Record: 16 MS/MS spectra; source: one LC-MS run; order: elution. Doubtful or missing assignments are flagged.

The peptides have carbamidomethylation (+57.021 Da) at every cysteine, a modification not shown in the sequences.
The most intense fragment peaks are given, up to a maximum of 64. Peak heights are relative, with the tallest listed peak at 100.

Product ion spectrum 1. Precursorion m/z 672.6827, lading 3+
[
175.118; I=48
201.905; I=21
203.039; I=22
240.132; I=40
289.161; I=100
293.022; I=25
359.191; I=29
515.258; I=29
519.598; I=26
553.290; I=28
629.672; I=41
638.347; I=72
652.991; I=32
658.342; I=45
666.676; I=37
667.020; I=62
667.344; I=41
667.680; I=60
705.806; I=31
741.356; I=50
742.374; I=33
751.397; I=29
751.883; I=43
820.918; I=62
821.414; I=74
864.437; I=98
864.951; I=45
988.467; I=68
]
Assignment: EKTPPRPQGQRPEPENR 90%
Ions assigned:
y1 175.118
y2 289.161
y4 515.258
y6 741.356
b3 359.191
b5 553.290
b11(2+) 638.347
b13(2+) 751.397
b15(2+) 864.437
y14-17(2+) 820.918
b2-18 240.132
precursor-18(3+) 666.676
precursor-17(3+) 667.020
y14-17(2+) iso1 821.414

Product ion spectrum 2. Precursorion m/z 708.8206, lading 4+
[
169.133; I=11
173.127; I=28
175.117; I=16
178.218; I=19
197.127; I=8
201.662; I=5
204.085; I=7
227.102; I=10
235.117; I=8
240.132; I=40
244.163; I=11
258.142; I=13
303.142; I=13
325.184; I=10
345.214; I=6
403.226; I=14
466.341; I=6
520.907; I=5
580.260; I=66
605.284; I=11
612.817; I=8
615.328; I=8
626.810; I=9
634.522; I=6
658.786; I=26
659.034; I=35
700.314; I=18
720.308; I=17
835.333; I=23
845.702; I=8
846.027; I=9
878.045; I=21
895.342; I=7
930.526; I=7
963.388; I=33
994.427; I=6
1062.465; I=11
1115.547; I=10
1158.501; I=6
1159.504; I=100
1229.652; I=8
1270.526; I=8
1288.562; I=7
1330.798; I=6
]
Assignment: unknown

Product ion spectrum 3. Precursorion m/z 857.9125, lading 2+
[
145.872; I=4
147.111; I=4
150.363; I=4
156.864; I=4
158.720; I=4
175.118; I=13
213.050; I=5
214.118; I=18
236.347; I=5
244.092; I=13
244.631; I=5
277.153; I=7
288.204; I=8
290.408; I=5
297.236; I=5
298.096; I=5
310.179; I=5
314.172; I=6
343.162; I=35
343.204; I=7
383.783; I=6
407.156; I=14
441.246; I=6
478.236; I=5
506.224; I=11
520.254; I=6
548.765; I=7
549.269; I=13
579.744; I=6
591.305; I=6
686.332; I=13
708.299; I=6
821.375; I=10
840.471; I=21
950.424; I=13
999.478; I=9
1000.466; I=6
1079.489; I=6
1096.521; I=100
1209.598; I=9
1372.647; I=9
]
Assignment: VNEYLPGQQHCLEK 99%
Ions assigned:
y1 147.111
y4 549.269
y5 686.332
y8 999.478
y9 1096.521
y9(2+) 548.765
y10 1209.598
y11 1372.647
b2 214.118
b3 343.162
b4 506.224
y9-17 1079.489
internal NE 244.092
internal YL 277.153
internal HC 298.096
internal NEY 407.156

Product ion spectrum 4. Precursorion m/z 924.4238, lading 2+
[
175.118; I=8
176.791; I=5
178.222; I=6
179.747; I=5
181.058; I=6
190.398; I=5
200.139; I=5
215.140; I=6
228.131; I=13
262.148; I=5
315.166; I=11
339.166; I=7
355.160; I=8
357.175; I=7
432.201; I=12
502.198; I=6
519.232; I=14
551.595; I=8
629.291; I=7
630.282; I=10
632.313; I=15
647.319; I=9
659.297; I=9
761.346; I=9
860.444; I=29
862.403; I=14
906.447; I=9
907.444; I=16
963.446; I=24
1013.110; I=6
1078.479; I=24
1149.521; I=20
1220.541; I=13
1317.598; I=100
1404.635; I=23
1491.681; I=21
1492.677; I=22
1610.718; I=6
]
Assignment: AGVESSPAADTTELSPCR 99%
Ions assigned:
y1 175.118
y3 432.201
y4 519.232
y5 632.313
y6 761.346
y7 862.403
y8 963.446
y9 1078.479
y10 1149.521
y11 1220.541
y12 1317.598
y12(2+) 659.297
y13 1404.635
y14 1491.681
b3 228.131
b4 357.175
y4-17 502.198
b4-18 339.166
a3 200.139
internal PAAD 355.160
y14 iso1 1492.677

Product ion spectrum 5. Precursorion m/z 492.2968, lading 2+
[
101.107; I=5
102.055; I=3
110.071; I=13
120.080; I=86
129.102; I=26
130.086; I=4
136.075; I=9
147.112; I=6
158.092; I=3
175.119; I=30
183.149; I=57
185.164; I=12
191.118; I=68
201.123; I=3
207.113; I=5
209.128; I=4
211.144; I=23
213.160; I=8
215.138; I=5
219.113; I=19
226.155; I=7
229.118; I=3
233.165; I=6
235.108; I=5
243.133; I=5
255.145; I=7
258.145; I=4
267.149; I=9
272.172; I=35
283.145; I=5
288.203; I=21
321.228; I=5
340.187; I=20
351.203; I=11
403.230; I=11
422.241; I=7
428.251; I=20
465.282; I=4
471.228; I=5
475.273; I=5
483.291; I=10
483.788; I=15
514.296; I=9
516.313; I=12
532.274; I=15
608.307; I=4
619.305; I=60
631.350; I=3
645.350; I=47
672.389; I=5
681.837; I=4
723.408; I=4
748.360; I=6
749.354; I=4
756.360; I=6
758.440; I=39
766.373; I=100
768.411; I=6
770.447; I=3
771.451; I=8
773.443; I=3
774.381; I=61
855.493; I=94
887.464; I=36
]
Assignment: (+42.01)-LSPKDILR 65%; alternatively none of these 35%
Ions assigned:
y1 175.119
y2 288.203
y4 516.313
b2 243.133
b3 340.187
y1-17 158.092
a2 215.138
precursor-18(2+) 483.291
precursor-17(2+) 483.788
imm K 101.107
Probably co-isolated: AFFSEVER, charge 2, m/z 492.74; its peaks: b2 219.113, y3 403.230, y4 532.274, y5 619.305, y6 766.373

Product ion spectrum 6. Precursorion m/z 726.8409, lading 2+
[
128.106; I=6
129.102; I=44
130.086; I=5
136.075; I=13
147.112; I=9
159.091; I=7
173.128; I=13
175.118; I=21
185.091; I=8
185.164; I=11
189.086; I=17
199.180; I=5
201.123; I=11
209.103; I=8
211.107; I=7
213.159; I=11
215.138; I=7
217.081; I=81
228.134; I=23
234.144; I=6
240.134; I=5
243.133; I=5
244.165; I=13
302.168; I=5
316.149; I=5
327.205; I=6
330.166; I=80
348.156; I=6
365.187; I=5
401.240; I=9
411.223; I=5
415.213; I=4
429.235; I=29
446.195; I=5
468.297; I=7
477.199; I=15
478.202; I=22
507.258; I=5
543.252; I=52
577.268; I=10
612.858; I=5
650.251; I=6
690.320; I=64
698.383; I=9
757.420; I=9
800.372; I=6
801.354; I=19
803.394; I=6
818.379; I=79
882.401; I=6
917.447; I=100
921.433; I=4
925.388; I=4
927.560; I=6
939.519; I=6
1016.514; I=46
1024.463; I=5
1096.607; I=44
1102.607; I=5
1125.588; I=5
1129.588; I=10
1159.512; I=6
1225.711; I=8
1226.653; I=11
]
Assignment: no confident match

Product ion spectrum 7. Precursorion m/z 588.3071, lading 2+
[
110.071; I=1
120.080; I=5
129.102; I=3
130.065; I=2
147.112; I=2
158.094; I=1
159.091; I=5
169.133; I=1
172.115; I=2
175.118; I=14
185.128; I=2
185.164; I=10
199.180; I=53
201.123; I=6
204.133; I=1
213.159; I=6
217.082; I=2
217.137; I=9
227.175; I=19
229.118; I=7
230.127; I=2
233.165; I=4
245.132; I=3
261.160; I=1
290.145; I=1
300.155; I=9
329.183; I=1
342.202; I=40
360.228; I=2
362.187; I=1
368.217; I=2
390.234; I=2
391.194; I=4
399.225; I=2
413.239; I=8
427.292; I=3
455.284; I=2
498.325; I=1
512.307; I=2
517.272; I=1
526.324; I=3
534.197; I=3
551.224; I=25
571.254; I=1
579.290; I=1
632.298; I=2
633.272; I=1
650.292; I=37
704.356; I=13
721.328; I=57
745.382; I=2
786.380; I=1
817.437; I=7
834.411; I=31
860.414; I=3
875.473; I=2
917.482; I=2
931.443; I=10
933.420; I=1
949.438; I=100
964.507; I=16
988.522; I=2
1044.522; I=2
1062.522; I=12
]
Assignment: LLDLAVCTDR 99%
Ions assigned:
y1 175.118
y2 290.145
y3 391.194
y4 551.224
y5 650.292
y6 721.328
y7 834.411
y8 949.438
y9 1062.522
b2 227.175
b3 342.202
b4 455.284
b5 526.324
y1-17 158.094
y4-17 534.197
y9-18 1044.522
a2 199.180
a4 427.292
a5 498.325
internal LA 185.128
internal LD-28 201.123
internal TD 217.082
internal LD 229.118
internal DLA 300.155
internal DLAV 399.225
internal LDLA 413.239

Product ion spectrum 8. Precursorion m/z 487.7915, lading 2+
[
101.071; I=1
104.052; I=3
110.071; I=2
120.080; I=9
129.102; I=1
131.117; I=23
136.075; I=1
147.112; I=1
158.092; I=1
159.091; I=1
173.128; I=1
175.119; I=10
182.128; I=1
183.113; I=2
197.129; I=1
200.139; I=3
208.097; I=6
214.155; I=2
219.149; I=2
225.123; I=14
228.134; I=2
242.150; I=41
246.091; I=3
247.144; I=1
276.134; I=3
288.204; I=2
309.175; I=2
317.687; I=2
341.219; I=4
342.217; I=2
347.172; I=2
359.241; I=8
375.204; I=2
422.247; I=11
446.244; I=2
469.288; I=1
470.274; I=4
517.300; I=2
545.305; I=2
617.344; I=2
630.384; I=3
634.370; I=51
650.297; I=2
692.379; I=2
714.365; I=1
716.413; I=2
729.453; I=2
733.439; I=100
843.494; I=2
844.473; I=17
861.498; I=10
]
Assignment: LQVFQALR 99%
Ions assigned:
y1 175.119
y2 288.204
y3 359.241
y5 634.370
y5(2+) 317.687
y6 733.439
y7 861.498
b2 242.150
b3 341.219
y1-17 158.092
y3-17 342.217
y4-18 469.288
y5-17 617.344
y5-17(2+) 309.175
y6-17 716.413
y7-17 844.473
b2-17 225.123
b4-18 470.274
a2 214.155
internal QV-28 200.139
internal VF-28 219.149
internal QV 228.134
internal VF 247.144
internal FQ 276.134
internal FQA 347.172
internal QVF 375.204
internal VFQA 446.244
imm Q 101.071
imm F 120.080

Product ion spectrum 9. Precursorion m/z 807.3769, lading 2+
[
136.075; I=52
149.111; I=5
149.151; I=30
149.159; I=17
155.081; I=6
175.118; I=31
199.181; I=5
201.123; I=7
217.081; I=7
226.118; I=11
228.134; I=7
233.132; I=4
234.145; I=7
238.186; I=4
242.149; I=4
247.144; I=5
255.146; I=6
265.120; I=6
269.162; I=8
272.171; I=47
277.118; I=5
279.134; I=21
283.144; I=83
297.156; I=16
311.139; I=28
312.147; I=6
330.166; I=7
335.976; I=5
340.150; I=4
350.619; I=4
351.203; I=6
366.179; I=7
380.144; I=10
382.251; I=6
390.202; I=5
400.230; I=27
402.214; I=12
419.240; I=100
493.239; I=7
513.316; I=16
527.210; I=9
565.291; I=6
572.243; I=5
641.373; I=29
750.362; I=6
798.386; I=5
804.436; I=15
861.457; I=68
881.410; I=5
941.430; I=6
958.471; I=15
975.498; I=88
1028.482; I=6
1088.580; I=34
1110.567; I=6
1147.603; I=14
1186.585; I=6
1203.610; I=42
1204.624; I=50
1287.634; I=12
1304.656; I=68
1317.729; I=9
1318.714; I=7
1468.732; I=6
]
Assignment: no confident match
Some peaks fit a peptide that may have been co-isolated: FYTDLNGYQIQPR, charge 2, m/z 807.90; its peaks: y1 175.118, y2 272.171, b2 311.139, y3 400.230, y4 513.316, b4 527.210, y5 641.373, y6 804.436, y7 861.457, y8 975.498, y9 1088.580, y10 1203.610, y11 1304.656

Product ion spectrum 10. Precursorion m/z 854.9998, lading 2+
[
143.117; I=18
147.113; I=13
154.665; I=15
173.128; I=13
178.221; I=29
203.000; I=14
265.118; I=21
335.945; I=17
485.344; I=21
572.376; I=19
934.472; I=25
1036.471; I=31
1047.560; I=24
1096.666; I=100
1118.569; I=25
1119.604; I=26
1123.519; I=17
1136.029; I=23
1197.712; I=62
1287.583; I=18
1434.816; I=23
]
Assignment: GLNGGITPLNSISPLKK 90%
Ions assigned:
y1 147.113
y4 485.344
y5 572.376
y10 1096.666
y11 1197.712
b15 1434.816
b12-18 1119.604
a2 143.117

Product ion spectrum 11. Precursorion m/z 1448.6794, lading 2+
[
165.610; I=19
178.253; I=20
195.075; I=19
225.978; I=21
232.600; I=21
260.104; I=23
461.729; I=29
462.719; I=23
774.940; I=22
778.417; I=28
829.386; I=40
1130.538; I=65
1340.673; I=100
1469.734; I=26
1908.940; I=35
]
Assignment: DAVNQMAVCPGNAVEPLPSNSENLQNK 60%; alternatively none of these 40%
Ions assigned:
y10 1130.538
y12 1340.673
y13 1469.734
b8 829.386
internal QM 260.104

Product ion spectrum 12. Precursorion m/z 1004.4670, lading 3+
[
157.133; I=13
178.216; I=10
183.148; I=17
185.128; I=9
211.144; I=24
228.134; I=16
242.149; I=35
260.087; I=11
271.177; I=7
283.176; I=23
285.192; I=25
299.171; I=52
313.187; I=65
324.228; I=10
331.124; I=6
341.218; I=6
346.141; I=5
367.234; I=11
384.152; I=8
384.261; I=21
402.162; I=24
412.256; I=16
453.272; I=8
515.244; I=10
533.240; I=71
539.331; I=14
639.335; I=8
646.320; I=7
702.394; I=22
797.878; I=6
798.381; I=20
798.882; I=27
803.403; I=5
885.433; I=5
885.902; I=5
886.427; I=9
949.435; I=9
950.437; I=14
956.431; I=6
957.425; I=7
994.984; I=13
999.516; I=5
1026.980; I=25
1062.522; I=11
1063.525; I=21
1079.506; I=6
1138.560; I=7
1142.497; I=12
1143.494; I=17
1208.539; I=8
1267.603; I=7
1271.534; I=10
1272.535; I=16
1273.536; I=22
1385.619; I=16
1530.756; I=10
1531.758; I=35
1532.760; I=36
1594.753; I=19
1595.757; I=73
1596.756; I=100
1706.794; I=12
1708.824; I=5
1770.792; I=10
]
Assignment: SGDAAIVDMVPGKPM(+15.99)CVESFSDYPPLGR 90%
Ions assigned:
y5 539.331
y6 702.394
y10 1138.560
y11 1267.603
y15 1770.792
y15(2+) 885.902
y18(2+) 1026.980
b3 260.087
b4 331.124
b5 402.162
b6 515.244
y8-18 886.427
y15-64 1706.794
y18-64(2+) 994.984
b5-18 384.152
Probably co-isolated: AIGAVPLIQGEYM(+15.99)IPCEK, charge 2, m/z 1003.01; its peaks: b2 185.128, b3 242.149, b4 313.187, b5 412.256, y4 533.240, y5 646.320

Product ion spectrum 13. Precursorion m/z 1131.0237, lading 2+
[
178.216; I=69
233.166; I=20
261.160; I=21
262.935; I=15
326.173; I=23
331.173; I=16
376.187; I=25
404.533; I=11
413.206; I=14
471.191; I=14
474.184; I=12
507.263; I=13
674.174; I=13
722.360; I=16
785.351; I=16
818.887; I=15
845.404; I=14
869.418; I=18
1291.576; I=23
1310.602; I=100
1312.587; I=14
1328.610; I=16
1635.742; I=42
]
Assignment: IFDYSPLDPTQDFNTQMTK 90%
Ions assigned:
y4 507.263
y7 869.418
y11 1310.602
b2 261.160
b3 376.187
a2 233.166
internal PLD 326.173
internal SPLD 413.206

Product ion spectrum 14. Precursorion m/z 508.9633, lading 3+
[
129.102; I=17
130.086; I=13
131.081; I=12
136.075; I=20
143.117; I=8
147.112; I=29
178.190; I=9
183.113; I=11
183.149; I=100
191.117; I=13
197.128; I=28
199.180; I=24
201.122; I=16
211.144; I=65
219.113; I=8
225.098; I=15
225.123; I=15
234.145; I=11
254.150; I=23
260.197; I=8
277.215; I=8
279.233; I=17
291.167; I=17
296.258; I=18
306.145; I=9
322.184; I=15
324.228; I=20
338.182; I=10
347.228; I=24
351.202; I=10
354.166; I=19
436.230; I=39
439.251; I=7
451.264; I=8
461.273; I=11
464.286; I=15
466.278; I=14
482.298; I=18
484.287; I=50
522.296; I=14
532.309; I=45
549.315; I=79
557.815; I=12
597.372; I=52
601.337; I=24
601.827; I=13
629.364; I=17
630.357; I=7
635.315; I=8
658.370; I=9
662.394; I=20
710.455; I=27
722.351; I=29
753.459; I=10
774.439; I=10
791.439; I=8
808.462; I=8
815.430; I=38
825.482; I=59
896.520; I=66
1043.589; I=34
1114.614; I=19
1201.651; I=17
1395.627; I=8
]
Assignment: PLLSAFADIIHSLK 90%
Ions assigned:
y1 147.112
y2 260.197
y3 347.228
y4 484.287
y5 597.372
y6 710.455
y7 825.482
y8 896.520
y9 1043.589
y9(2+) 522.296
y10 1114.614
y10(2+) 557.815
y11 1201.651
y11(2+) 601.337
b2 211.144
b3 324.228
b5 482.298
b6 629.364
b8 815.430
y1-18 129.102
y1-17 130.086
y4-18 466.278
y7-17 808.462
b5-18 464.286
a2 183.149
internal LS-18 183.113
internal AF-28 191.117
internal LS 201.122
internal AF 219.113
internal HS 225.098
internal SAF 306.145
internal IHS 338.182
internal IIHS 451.264

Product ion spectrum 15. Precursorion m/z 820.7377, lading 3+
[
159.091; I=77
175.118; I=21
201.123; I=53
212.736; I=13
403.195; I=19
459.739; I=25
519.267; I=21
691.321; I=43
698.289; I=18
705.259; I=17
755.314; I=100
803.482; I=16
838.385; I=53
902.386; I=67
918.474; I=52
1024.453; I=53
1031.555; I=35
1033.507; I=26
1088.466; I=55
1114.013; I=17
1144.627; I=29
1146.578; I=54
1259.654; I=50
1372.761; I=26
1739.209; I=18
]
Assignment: DIPNILDHDLIIWFGDM(+15.99)NFR 90%
Ions assigned:
y1 175.118
y5 698.289
y6 755.314
y7 902.386
y8 1088.466
b8 918.474
b8(2+) 459.739
b9 1033.507
b10 1146.578
b11 1259.654
b12 1372.761
y4-64 519.267
y6-64 691.321
y7-64 838.385
a2 201.123
imm W 159.091

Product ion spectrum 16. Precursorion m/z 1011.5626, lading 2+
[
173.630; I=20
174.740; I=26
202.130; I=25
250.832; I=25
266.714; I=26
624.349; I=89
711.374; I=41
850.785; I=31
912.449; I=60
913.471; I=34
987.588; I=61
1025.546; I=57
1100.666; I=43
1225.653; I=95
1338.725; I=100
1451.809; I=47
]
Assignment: TLVEQLLSLLNSSPGPPTR 90%
Ions assigned:
y6 624.349
y7 711.374
y9 912.449
y10 1025.546
y12 1225.653
y13 1338.725
y14 1451.809

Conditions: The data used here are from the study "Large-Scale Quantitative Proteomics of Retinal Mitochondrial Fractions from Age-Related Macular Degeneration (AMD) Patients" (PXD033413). The biological source of the sample is Homo sapiens. The sample: material: retinal pigment epithelium, organelle-enriched fraction; clinical group: early AMD (Minnesota Grading System stage 2). Proteolysis was carried out with trypsin. Spectrometer: Orbitrap Fusion Lumos.